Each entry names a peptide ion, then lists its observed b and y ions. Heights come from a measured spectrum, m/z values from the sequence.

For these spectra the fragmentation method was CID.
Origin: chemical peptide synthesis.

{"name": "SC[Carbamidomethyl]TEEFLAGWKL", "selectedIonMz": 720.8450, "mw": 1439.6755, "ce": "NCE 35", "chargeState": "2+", "mass_to_charge": [248.070, 260.197, 344.213, 349.118, 446.276, 478.160, 482.269, 503.298, 546.790, 574.335, 597.314, 607.203, 655.298, 677.329, 687.419, 754.271, 834.487, 867.355, 938.392, 963.530, 995.414, 1092.572, 1181.493, 1193.620, 1309.588], "abundance": [5, 33, 2, 4, 8, 4, 1, 35, 2, 34, 2, 14, 20, 5, 16, 15, 18, 23, 36, 14, 12, 11, 100, 33, 2], "assignment": ["b2", "y2", "y6²⁺", "b3", "y3", "b4", "y8²⁺", "y4", "y9²⁺", "y5", "y10²⁺", "b5", "b11²⁺", "y11²⁺", "y6", "b6", "y7", "b7", "b8", "y8", "b9", "y9", "b10", "y10", "b11"]}

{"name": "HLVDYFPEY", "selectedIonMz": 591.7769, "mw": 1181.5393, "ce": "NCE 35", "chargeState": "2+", "mass_to_charge": [182.081, 233.126, 251.150, 311.124, 314.658, 350.219, 388.192, 408.177, 436.719, 465.246, 501.240, 555.245, 628.309, 718.308, 775.377, 833.335, 872.430, 932.404, 1001.473, 1045.488], "abundance": [5, 1, 1, 2, 1, 1, 1, 81, 4, 1, 10, 8, 8, 1, 100, 1, 4, 1, 23, 1], "assignment": ["y1", "b4²⁺", "b2", "y2", "b5²⁺", "b3", "b6²⁺", "y3", "b7²⁺", "b4", "b8²⁺", "y4", "b5", "y5", "b6", "y6", "b7", "y7", "b8", "y8"]}

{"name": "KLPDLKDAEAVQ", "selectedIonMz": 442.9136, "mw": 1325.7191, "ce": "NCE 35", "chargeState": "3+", "mass_to_charge": [147.076, 170.123, 242.186, 246.145, 284.179, 317.182, 339.239, 348.226, 437.237, 441.258, 446.225, 454.266, 494.751, 505.779, 517.262, 541.298, 543.277, 567.350, 599.819, 632.289, 695.445, 760.384, 810.472, 881.509, 1010.552, 1081.589, 1085.547], "abundance": [100, 1, 26, 16, 1, 7, 3, 9, 1, 1, 1, 16, 1, 21, 2, 66, 8, 41, 14, 3, 5, 1, 1, 1, 1, 1, 1], "assignment": ["y1", "b3²⁺", "b2", "y2", "b5²⁺", "y3", "b3", "b6²⁺", "y8²⁺", "b8²⁺", "y4", "b4", "y9²⁺", "b9²⁺", "y5", "b10²⁺", "y10²⁺", "b5", "y11²⁺", "y6", "b6", "y7", "b7", "b8", "b9", "b10", "y10"]}

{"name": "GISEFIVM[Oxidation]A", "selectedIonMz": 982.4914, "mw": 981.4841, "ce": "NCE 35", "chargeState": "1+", "mass_to_charge": [336.159, 387.187, 449.243, 534.256, 596.311, 647.340, 725.354, 746.408, 812.386, 893.444, 925.470], "abundance": [10, 2, 14, 16, 16, 53, 8, 98, 17, 100, 1], "assignment": ["y3", "b4", "y4", "b5", "y5", "b6", "y6", "b7", "y7", "b8", "y8"]}